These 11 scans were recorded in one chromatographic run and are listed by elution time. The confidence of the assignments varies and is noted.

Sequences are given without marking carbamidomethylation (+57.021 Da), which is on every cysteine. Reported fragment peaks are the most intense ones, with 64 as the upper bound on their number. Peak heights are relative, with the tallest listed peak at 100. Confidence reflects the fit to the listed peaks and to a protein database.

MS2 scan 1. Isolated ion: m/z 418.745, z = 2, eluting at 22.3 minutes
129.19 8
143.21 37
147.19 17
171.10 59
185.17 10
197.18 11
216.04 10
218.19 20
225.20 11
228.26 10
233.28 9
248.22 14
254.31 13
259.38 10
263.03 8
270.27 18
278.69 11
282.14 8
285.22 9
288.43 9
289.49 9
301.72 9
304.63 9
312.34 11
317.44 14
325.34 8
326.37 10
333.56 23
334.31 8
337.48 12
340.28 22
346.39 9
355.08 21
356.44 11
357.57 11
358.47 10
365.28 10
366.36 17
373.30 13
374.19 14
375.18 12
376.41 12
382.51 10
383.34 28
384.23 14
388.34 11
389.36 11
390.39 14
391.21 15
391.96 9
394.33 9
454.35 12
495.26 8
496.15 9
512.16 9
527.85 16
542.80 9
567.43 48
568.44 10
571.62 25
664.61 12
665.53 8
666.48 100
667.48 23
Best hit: AVVIEDGK(+6) - 95%
Residues whose order the peaks leave open: A1-V2, D6-K8
Assignments:
129.19 8 unknown
143.21 37 a2
147.19 17 unknown
171.10 59 b2
185.17 10 unknown
197.18 11 unknown
216.04 10 unknown
218.19 20 unknown
225.20 11 unknown
228.26 10 unknown
233.28 9 unknown
248.22 14 unknown
254.31 13 unknown
259.38 10 unknown
263.03 8 unknown
270.27 18 b3
278.69 11 unknown
282.14 8 unknown
285.22 9 unknown
288.43 9 unknown
289.49 9 unknown
301.72 9 unknown
304.63 9 unknown
312.34 11 unknown
317.44 14 unknown
325.34 8 y3
326.37 10 unknown
333.56 23 unknown
334.31 8 unknown
337.48 12 unknown
340.28 22 unknown
346.39 9 unknown
355.08 21 unknown
356.44 11 unknown
357.57 11 unknown
358.47 10 unknown
365.28 10 unknown
366.36 17 unknown
373.30 13 unknown
374.19 14 unknown
375.18 12 unknown
376.41 12 unknown
382.51 10 unknown
383.34 28 b4
384.23 14 unknown
388.34 11 unknown
389.36 11 unknown
390.39 14 unknown
391.21 15 unknown
391.96 9 unknown
394.33 9 unknown
454.35 12 y4
495.26 8 unknown
496.15 9 unknown
512.16 9 unknown
527.85 16 unknown
542.80 9 unknown
567.43 48 y5
568.44 10 y5 13C
571.62 25 unknown
664.61 12 unknown
665.53 8 unknown
666.48 100 y6
667.48 23 y6 13C

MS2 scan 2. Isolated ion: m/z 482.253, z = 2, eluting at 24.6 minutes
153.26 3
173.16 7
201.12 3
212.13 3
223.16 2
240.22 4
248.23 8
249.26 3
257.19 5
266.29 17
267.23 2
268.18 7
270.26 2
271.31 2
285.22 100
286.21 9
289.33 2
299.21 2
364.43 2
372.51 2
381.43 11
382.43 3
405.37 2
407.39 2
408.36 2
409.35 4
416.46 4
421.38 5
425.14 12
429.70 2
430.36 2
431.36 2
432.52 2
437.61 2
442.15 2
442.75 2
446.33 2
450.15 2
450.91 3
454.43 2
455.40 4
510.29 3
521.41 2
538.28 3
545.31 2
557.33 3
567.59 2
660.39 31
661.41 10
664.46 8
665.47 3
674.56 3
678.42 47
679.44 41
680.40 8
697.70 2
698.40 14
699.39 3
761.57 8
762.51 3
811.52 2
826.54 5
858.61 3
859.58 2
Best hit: HFSNPDLK(+6) - 99%
From protein: Phosphatidylinositol transfer protein PDR16 (PDR16, P53860)
Position in protein: 54-61
Species: Saccharomyces cerevisiae
Residues whose order the peaks leave open: S3-P5
Assignments:
153.26 3 y1
173.16 7 unknown
201.12 3 unknown
212.13 3 unknown
223.16 2 unknown
240.22 4 unknown
248.23 8 unknown
249.26 3 unknown
257.19 5 a2
266.29 17 y2
267.23 2 unknown
268.18 7 unknown
270.26 2 unknown
271.31 2 unknown
285.22 100 b2
286.21 9 unknown
289.33 2 unknown
299.21 2 unknown
364.43 2 unknown
372.51 2 unknown
381.43 11 y3
382.43 3 y3 13C
405.37 2 unknown
407.39 2 unknown
408.36 2 unknown
409.35 4 unknown
416.46 4 unknown
421.38 5 unknown
425.14 12 unknown
429.70 2 unknown
430.36 2 unknown
431.36 2 unknown
432.52 2 unknown
437.61 2 unknown
442.15 2 unknown
442.75 2 unknown
446.33 2 unknown
450.15 2 unknown
450.91 3 unknown
454.43 2 unknown
455.40 4 unknown
510.29 3 unknown
521.41 2 unknown
538.28 3 unknown
545.31 2 unknown
557.33 3 unknown
567.59 2 unknown
660.39 31 unknown
661.41 10 unknown
664.46 8 unknown
665.47 3 unknown
674.56 3 unknown
678.42 47 unknown
679.44 41 y6
680.40 8 unknown
697.70 2 unknown
698.40 14 b6
699.39 3 b6 13C
761.57 8 unknown
762.51 3 unknown
811.52 2 b7
826.54 5 y7
858.61 3 unknown
859.58 2 unknown

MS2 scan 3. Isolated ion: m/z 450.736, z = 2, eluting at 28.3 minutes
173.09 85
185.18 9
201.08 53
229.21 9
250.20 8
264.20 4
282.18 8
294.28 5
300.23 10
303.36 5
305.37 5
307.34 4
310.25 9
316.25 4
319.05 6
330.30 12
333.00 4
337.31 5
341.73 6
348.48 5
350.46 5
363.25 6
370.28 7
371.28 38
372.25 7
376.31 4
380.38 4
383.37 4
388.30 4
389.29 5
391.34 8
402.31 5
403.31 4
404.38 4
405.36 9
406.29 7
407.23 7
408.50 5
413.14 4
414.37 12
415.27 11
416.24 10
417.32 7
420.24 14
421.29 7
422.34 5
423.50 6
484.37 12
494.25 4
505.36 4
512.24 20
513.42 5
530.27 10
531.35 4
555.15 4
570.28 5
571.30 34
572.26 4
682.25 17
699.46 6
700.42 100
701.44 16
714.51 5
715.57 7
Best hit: SIESLADR(+10) - 99%
From protein: CAAX prenyl protease 1 (STE24, P47154)
Position in protein: 235-242
Species: Saccharomyces cerevisiae
Residues whose order the peaks leave open: S1-I2
Assignments:
173.09 85 a2
185.18 9 y1
201.08 53 b2
229.21 9 unknown
250.20 8 unknown
264.20 4 unknown
282.18 8 y2-H2O
294.28 5 unknown
300.23 10 y2
303.36 5 unknown
305.37 5 unknown
307.34 4 unknown
310.25 9 unknown
316.25 4 unknown
319.05 6 unknown
330.30 12 b3
333.00 4 unknown
337.31 5 unknown
341.73 6 unknown
348.48 5 unknown
350.46 5 unknown
363.25 6 unknown
370.28 7 unknown
371.28 38 y3
372.25 7 y3 13C
376.31 4 unknown
380.38 4 unknown
383.37 4 unknown
388.30 4 unknown
389.29 5 a4
391.34 8 unknown
402.31 5 unknown
403.31 4 unknown
404.38 4 unknown
405.36 9 unknown
406.29 7 unknown
407.23 7 unknown
408.50 5 unknown
413.14 4 unknown
414.37 12 unknown
415.27 11 unknown
416.24 10 unknown
417.32 7 unknown
420.24 14 unknown
421.29 7 unknown
422.34 5 unknown
423.50 6 unknown
484.37 12 y4
494.25 4 unknown
505.36 4 unknown
512.24 20 b5-H2O
513.42 5 b5-H2O 13C
530.27 10 b5
531.35 4 b5 13C
555.15 4 unknown
570.28 5 unknown
571.30 34 y5
572.26 4 y5 13C
682.25 17 unknown
699.46 6 unknown
700.42 100 y6
701.44 16 y6 13C
714.51 5 unknown
715.57 7 unknown

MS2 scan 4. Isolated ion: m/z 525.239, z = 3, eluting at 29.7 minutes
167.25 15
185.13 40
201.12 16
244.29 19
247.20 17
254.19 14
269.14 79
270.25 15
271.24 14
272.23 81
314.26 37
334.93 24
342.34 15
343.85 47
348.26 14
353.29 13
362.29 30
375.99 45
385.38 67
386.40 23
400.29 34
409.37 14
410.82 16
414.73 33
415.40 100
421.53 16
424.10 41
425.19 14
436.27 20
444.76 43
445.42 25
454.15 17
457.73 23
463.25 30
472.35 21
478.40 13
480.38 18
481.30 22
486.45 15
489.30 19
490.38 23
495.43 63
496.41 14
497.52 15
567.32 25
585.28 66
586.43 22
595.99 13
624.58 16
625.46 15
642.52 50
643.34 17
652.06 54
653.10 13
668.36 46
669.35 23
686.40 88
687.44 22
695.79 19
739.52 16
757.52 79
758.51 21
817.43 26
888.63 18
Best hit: HSCSLTMDEQLSR(+10) - 99%
From protein: Pleckstrin homology domain protein OPY1 (OPY1, P38271)
Position in protein: 187-199
Species: Saccharomyces cerevisiae
Residues whose order the peaks leave open: H1-S4, E9-Q10
Assignments:
167.25 15 y1-H2O
185.13 40 y1
201.12 16 unknown
244.29 19 unknown
247.20 17 unknown
254.19 14 unknown
269.14 79 unknown
270.25 15 unknown
271.24 14 unknown
272.23 81 y2
314.26 37 unknown
334.93 24 b6-H2O 2+
342.34 15 unknown
343.85 47 b6 2+
348.26 14 unknown
353.29 13 unknown
362.29 30 unknown
375.99 45 unknown
385.38 67 y3
386.40 23 y3 13C
400.29 34 unknown
409.37 14 b7 2+
410.82 16 unknown
414.73 33 unknown
415.40 100 unknown
421.53 16 unknown
424.10 41 unknown
425.19 14 unknown
436.27 20 unknown
444.76 43 y7 2+
445.42 25 unknown
454.15 17 unknown
457.73 23 unknown
463.25 30 unknown
472.35 21 b4
478.40 13 unknown
480.38 18 unknown
481.30 22 unknown
486.45 15 unknown
489.30 19 unknown
490.38 23 unknown
495.43 63 y8 2+
496.41 14 unknown
497.52 15 unknown
567.32 25 b5-H2O
585.28 66 b5
586.43 22 b5 13C
595.99 13 unknown
624.58 16 unknown
625.46 15 unknown
642.52 50 y5
643.34 17 y5 13C
652.06 54 b11 2+
653.10 13 unknown
668.36 46 unknown
669.35 23 unknown
686.40 88 b6
687.44 22 b6 13C
695.79 19 unknown
739.52 16 unknown
757.52 79 y6
758.51 21 y6 13C
817.43 26 b7
888.63 18 y7

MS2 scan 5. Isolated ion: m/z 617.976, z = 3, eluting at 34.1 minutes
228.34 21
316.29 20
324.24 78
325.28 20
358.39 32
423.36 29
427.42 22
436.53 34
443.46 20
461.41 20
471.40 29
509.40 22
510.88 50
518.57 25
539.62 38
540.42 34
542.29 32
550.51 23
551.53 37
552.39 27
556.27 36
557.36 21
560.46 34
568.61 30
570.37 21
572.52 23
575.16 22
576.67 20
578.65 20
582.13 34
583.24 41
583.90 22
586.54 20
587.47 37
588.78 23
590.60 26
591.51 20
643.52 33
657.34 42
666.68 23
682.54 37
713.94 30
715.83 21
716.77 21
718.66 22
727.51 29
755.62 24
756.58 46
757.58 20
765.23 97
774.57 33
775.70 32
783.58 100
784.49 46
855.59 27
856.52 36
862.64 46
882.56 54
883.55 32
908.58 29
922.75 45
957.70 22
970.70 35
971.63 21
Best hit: WHVTYSPVVTNDHYK(+6) - 99%
From protein: Protein DIA1 (DIA1, P54005)
Position in protein: 196-210
Species: Saccharomyces cerevisiae
Residues whose order the peaks leave open: T4-S6, D12-H13, Y14-K15
Assignments:
228.34 21 unknown
316.29 20 y2
324.24 78 b2
325.28 20 unknown
358.39 32 unknown
423.36 29 b3
427.42 22 b7-H2O 2+
436.53 34 b7 2+
443.46 20 unknown
461.41 20 unknown
471.40 29 unknown
509.40 22 unknown
510.88 50 unknown
518.57 25 unknown
539.62 38 unknown
540.42 34 unknown
542.29 32 unknown
550.51 23 unknown
551.53 37 unknown
552.39 27 unknown
556.27 36 y14 3+
557.36 21 unknown
560.46 34 unknown
568.61 30 y4
570.37 21 unknown
572.52 23 unknown
575.16 22 unknown
576.67 20 unknown
578.65 20 unknown
582.13 34 unknown
583.24 41 unknown
583.90 22 unknown
586.54 20 unknown
587.47 37 unknown
588.78 23 unknown
590.60 26 unknown
591.51 20 unknown
643.52 33 unknown
657.34 42 unknown
666.68 23 unknown
682.54 37 y5
713.94 30 unknown
715.83 21 y12 2+
716.77 21 unknown
718.66 22 unknown
727.51 29 unknown
755.62 24 unknown
756.58 46 unknown
757.58 20 unknown
765.23 97 y13 2+
774.57 33 b6
775.70 32 unknown
783.58 100 y6
784.49 46 y6 13C
855.59 27 unknown
856.52 36 unknown
862.64 46 unknown
882.56 54 y7
883.55 32 y7 13C
908.58 29 unknown
922.75 45 unknown
957.70 22 unknown
970.70 35 b8
971.63 21 b8 13C

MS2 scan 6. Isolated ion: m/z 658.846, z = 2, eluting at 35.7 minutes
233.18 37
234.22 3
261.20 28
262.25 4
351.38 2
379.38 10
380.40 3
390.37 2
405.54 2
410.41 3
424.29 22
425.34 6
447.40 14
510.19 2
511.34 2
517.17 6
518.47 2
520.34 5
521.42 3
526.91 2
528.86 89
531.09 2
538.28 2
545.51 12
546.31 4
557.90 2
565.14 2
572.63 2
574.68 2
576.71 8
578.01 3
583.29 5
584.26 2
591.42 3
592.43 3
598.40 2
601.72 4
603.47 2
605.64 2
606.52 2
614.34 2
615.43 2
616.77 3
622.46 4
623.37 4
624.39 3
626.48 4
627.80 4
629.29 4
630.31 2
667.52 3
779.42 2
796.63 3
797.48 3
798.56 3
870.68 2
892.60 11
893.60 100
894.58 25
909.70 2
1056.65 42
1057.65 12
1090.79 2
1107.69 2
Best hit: FIYPEEQSLGK(+6) - 99%
From protein: Histidinol-phosphatase (HIS2, P38635)
Position in protein: 47-57
Species: Saccharomyces cerevisiae
Residues whose order the peaks leave open: F1-I2, S8-L9, G10-K11
Assignments:
233.18 37 a2
234.22 3 unknown
261.20 28 b2
262.25 4 unknown
351.38 2 unknown
379.38 10 unknown
380.40 3 unknown
390.37 2 unknown
405.54 2 unknown
410.41 3 y4
424.29 22 b3
425.34 6 b3 13C
447.40 14 y8 2+
510.19 2 unknown
511.34 2 unknown
517.17 6 unknown
518.47 2 unknown
520.34 5 unknown
521.42 3 unknown
526.91 2 unknown
528.86 89 y9 2+
531.09 2 unknown
538.28 2 y5
545.51 12 unknown
546.31 4 unknown
557.90 2 unknown
565.14 2 unknown
572.63 2 unknown
574.68 2 unknown
576.71 8 y10-H2O 2+
578.01 3 unknown
583.29 5 unknown
584.26 2 unknown
591.42 3 unknown
592.43 3 unknown
598.40 2 unknown
601.72 4 unknown
603.47 2 unknown
605.64 2 unknown
606.52 2 unknown
614.34 2 unknown
615.43 2 unknown
616.77 3 unknown
622.46 4 unknown
623.37 4 unknown
624.39 3 unknown
626.48 4 unknown
627.80 4 unknown
629.29 4 unknown
630.31 2 unknown
667.52 3 y6
779.42 2 unknown
796.63 3 y7
797.48 3 unknown
798.56 3 unknown
870.68 2 unknown
892.60 11 unknown
893.60 100 y8
894.58 25 y8 13C
909.70 2 unknown
1056.65 42 y9
1057.65 12 y9 13C
1090.79 2 unknown
1107.69 2 b9

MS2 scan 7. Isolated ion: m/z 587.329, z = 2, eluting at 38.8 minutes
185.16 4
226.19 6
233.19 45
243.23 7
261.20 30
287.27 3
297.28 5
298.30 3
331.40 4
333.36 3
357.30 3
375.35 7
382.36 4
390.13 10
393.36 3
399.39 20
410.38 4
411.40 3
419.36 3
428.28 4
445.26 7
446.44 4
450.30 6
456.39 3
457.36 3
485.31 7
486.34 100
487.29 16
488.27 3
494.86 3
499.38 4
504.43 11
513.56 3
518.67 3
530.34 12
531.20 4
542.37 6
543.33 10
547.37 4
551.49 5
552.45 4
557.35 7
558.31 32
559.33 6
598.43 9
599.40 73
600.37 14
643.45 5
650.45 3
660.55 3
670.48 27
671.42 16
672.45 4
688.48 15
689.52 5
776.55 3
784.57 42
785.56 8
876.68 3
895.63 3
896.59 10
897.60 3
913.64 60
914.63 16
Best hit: FLENAISTIR(+10) - 99%
From protein: Mitochondrial metal transporter 2 (MMT2, Q08970)
Position in protein: 421-430
Species: Saccharomyces cerevisiae
Residues whose order the peaks leave open: F1-L2
Assignments:
185.16 4 y1
226.19 6 unknown
233.19 45 a2
243.23 7 b2-H2O
261.20 30 b2
287.27 3 unknown
297.28 5 unknown
298.30 3 y2
331.40 4 unknown
333.36 3 unknown
357.30 3 unknown
375.35 7 unknown
382.36 4 y3-NH3
390.13 10 b3
393.36 3 unknown
399.39 20 y3
410.38 4 unknown
411.40 3 unknown
419.36 3 unknown
428.28 4 unknown
445.26 7 unknown
446.44 4 unknown
450.30 6 unknown
456.39 3 unknown
457.36 3 y8 2+
485.31 7 unknown
486.34 100 y4
487.29 16 unknown
488.27 3 unknown
494.86 3 unknown
499.38 4 unknown
504.43 11 b4
513.56 3 unknown
518.67 3 unknown
530.34 12 unknown
531.20 4 unknown
542.37 6 unknown
543.33 10 unknown
547.37 4 a5
551.49 5 unknown
552.45 4 unknown
557.35 7 b5-H2O
558.31 32 b5-NH3
559.33 6 b5-NH3 13C
598.43 9 unknown
599.40 73 y5
600.37 14 y5 13C
643.45 5 unknown
650.45 3 unknown
660.55 3 unknown
670.48 27 y6
671.42 16 unknown
672.45 4 unknown
688.48 15 b6
689.52 5 b6 13C
776.55 3 unknown
784.57 42 y7
785.56 8 y7 13C
876.68 3 unknown
895.63 3 y8-H2O
896.59 10 y8-NH3
897.60 3 y8-NH3 13C
913.64 60 y8
914.63 16 y8 13C

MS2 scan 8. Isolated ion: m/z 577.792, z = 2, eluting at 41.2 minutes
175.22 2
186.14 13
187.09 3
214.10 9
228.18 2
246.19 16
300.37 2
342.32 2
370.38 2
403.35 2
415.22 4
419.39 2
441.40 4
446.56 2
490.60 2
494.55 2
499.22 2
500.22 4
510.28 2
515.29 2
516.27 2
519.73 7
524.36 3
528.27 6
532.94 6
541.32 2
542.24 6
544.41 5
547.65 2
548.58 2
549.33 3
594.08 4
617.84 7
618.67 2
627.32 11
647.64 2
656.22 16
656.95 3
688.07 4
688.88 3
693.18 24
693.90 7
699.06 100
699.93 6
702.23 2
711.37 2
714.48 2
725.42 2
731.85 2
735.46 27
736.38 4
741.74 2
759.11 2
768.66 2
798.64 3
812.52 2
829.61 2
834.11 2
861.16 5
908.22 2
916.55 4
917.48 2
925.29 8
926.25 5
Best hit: GLEDIWANAR(+10) - 55%
Assignments:
175.22 2 unknown
186.14 13 unknown
187.09 3 unknown
214.10 9 unknown
228.18 2 unknown
246.19 16 unknown
300.37 2 unknown
342.32 2 unknown
370.38 2 unknown
403.35 2 unknown
415.22 4 b4
419.39 2 unknown
441.40 4 y4
446.56 2 unknown
490.60 2 unknown
494.55 2 unknown
499.22 2 unknown
500.22 4 unknown
510.28 2 b5-H2O
515.29 2 unknown
516.27 2 unknown
519.73 7 unknown
524.36 3 unknown
528.27 6 b5
532.94 6 unknown
541.32 2 unknown
542.24 6 unknown
544.41 5 unknown
547.65 2 unknown
548.58 2 unknown
549.33 3 y9 2+
594.08 4 unknown
617.84 7 unknown
618.67 2 unknown
627.32 11 y5
647.64 2 unknown
656.22 16 unknown
656.95 3 unknown
688.07 4 unknown
688.88 3 unknown
693.18 24 unknown
693.90 7 unknown
699.06 100 unknown
699.93 6 unknown
702.23 2 unknown
711.37 2 unknown
714.48 2 b6
725.42 2 unknown
731.85 2 unknown
735.46 27 unknown
736.38 4 unknown
741.74 2 unknown
759.11 2 unknown
768.66 2 unknown
798.64 3 unknown
812.52 2 unknown
829.61 2 unknown
834.11 2 unknown
861.16 5 unknown
908.22 2 unknown
916.55 4 unknown
917.48 2 unknown
925.29 8 unknown
926.25 5 unknown

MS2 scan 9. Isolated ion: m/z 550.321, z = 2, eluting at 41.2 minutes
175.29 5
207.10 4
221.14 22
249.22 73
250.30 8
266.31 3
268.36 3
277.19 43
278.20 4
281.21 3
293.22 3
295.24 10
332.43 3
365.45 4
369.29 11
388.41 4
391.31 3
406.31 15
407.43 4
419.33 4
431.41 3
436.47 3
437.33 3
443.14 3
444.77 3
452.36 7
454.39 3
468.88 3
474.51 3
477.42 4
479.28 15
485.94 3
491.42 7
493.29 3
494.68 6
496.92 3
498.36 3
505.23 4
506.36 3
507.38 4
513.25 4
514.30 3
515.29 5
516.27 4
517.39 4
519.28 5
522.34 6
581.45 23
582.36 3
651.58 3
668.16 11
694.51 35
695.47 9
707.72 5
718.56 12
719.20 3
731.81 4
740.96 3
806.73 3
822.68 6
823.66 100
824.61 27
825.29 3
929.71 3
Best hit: YLEIESVIK(+6) - 99%
From protein: Mitochondrial metal transporter 2 (MMT2, Q08970)
Position in protein: 362-370
Species: Saccharomyces cerevisiae
Residues whose order the peaks leave open: I8-K9
Assignments:
175.29 5 unknown
207.10 4 unknown
221.14 22 unknown
249.22 73 a2
250.30 8 unknown
266.31 3 y2
268.36 3 unknown
277.19 43 b2
278.20 4 unknown
281.21 3 unknown
293.22 3 unknown
295.24 10 unknown
332.43 3 unknown
365.45 4 y3
369.29 11 unknown
388.41 4 unknown
391.31 3 unknown
406.31 15 b3
407.43 4 b3 13C
419.33 4 unknown
431.41 3 unknown
436.47 3 unknown
437.33 3 unknown
443.14 3 unknown
444.77 3 unknown
452.36 7 y4
454.39 3 unknown
468.88 3 y8 2+
474.51 3 unknown
477.42 4 unknown
479.28 15 unknown
485.94 3 unknown
491.42 7 unknown
493.29 3 unknown
494.68 6 unknown
496.92 3 unknown
498.36 3 unknown
505.23 4 unknown
506.36 3 unknown
507.38 4 unknown
513.25 4 unknown
514.30 3 unknown
515.29 5 unknown
516.27 4 unknown
517.39 4 unknown
519.28 5 b4
522.34 6 unknown
581.45 23 y5
582.36 3 y5 13C
651.58 3 unknown
668.16 11 unknown
694.51 35 y6
695.47 9 y6 13C
707.72 5 unknown
718.56 12 unknown
719.20 3 unknown
731.81 4 unknown
740.96 3 unknown
806.73 3 unknown
822.68 6 unknown
823.66 100 y7
824.61 27 y7 13C
825.29 3 unknown
929.71 3 unknown

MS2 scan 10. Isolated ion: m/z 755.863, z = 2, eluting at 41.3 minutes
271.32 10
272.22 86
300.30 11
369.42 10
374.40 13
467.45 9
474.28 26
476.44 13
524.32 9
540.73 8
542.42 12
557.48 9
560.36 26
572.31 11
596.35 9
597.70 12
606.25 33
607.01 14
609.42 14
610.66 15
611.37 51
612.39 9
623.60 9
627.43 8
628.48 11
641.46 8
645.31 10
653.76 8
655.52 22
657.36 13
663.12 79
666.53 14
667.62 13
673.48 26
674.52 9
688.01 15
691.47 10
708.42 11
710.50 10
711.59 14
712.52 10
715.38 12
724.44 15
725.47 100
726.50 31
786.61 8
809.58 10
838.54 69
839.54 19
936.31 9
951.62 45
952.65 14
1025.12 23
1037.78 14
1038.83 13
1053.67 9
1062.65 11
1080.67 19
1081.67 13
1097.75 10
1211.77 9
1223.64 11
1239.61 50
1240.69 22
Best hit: ADIMELLNHSDSR(+10) - 99%
From protein: V-type proton ATPase subunit H (VMA13, P41807)
Position in protein: 448-460
Species: Saccharomyces cerevisiae
Residues whose order the peaks leave open: A1-D2, S10-D11, S12-R13
Assignments:
271.32 10 unknown
272.22 86 y2 or a3
300.30 11 b3
369.42 10 unknown
374.40 13 unknown
467.45 9 unknown
474.28 26 y4
476.44 13 y8 2+
524.32 9 unknown
540.73 8 unknown
542.42 12 b5-H2O
557.48 9 unknown
560.36 26 b5
572.31 11 unknown
596.35 9 unknown
597.70 12 unknown
606.25 33 y10 2+
607.01 14 unknown
609.42 14 unknown
610.66 15 unknown
611.37 51 y5
612.39 9 y5 13C
623.60 9 unknown
627.43 8 unknown
628.48 11 unknown
641.46 8 unknown
645.31 10 unknown
653.76 8 unknown
655.52 22 unknown
657.36 13 unknown
663.12 79 y11 2+
666.53 14 unknown
667.62 13 unknown
673.48 26 b6
674.52 9 b6 13C
688.01 15 unknown
691.47 10 unknown
708.42 11 y6-NH3
710.50 10 unknown
711.59 14 unknown
712.52 10 unknown
715.38 12 unknown
724.44 15 unknown
725.47 100 y6
726.50 31 y6 13C
786.61 8 b7
809.58 10 unknown
838.54 69 y7
839.54 19 y7 13C
936.31 9 unknown
951.62 45 y8
952.65 14 y8 13C
1025.12 23 unknown
1037.78 14 unknown
1038.83 13 unknown
1053.67 9 unknown
1062.65 11 y9-H2O
1080.67 19 y9
1081.67 13 y9 13C
1097.75 10 unknown
1211.77 9 y10
1223.64 11 unknown
1239.61 50 b11
1240.69 22 b11 13C

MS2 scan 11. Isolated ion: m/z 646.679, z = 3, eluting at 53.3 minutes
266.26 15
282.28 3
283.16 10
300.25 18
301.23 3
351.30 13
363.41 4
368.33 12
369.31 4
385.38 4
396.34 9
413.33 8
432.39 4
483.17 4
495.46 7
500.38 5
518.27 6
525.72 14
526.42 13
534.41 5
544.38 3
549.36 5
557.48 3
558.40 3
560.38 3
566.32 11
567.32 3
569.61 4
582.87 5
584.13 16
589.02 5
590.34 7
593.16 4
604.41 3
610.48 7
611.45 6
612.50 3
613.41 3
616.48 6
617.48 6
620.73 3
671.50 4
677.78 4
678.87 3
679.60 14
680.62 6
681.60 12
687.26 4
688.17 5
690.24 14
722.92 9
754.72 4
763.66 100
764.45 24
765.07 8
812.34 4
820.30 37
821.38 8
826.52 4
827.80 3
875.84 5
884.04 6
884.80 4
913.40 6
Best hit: GNQIFQSLHSFLANDLK(+6) - 99%
From protein: UPF0674 endoplasmic reticulum membrane protein YNR021W (YNR021W, P53723)
Position in protein: 73-89
Species: Saccharomyces cerevisiae
Residues whose order the peaks leave open: G1-Q3, Q6-L8, H9-S10, N14-D15, L16-K17
Assignments:
266.26 15 y2
282.28 3 unknown
283.16 10 b3-NH3
300.25 18 b3
301.23 3 unknown
351.30 13 y9 3+
363.41 4 unknown
368.33 12 unknown
369.31 4 unknown
385.38 4 unknown
396.34 9 b4-NH3
413.33 8 b4
432.39 4 unknown
483.17 4 unknown
495.46 7 y4
500.38 5 unknown
518.27 6 unknown
525.72 14 y9 2+
526.42 13 unknown
534.41 5 unknown
544.38 3 unknown
549.36 5 unknown
557.48 3 unknown
558.40 3 unknown
560.38 3 b5
566.32 11 y5
567.32 3 y5 13C
569.61 4 unknown
582.87 5 unknown
584.13 16 unknown
589.02 5 unknown
590.34 7 unknown
593.16 4 unknown
604.41 3 unknown
610.48 7 unknown
611.45 6 unknown
612.50 3 unknown
613.41 3 unknown
616.48 6 unknown
617.48 6 unknown
620.73 3 unknown
671.50 4 unknown
677.78 4 unknown
678.87 3 unknown
679.60 14 y6
680.62 6 y6 13C
681.60 12 unknown
687.26 4 unknown
688.17 5 unknown
690.24 14 y12 2+
722.92 9 unknown
754.72 4 unknown
763.66 100 y13 2+
764.45 24 unknown
765.07 8 unknown
812.34 4 unknown
820.30 37 y14 2+
821.38 8 unknown
826.52 4 y7
827.80 3 unknown
875.84 5 unknown
884.04 6 unknown
884.80 4 unknown
913.40 6 unknown

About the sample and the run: The material is from Saccharomyces cerevisiae. Recorded for this sample: material: cells; medium: synthetic complete medium (SILAC light/heavy); time: early logarithmic phase. Protein cleavage by trypsin. Setup: LTQ Orbitrap Velos, CID. The fragment scans are low resolution (about ±0.5 m/z).